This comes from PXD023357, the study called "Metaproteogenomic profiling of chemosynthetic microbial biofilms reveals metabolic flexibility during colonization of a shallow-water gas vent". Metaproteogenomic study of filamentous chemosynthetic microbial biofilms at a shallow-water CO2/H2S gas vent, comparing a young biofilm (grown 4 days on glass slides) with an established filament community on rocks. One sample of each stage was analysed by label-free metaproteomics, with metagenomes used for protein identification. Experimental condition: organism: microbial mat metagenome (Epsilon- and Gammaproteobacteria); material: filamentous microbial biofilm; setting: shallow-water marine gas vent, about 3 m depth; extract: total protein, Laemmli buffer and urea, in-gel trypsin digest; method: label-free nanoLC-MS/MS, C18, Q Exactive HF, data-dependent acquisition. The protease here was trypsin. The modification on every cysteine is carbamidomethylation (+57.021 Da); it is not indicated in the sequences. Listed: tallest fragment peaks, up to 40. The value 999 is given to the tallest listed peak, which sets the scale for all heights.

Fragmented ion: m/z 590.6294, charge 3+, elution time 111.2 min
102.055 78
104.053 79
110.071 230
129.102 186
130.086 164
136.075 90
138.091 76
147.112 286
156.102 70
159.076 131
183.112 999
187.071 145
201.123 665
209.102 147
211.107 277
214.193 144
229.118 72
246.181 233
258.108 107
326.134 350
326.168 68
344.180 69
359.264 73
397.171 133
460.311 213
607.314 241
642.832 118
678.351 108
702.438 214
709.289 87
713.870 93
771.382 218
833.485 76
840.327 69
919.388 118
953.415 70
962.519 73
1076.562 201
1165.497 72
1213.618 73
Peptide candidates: no reliable match
Observed mass: 1768.866 Da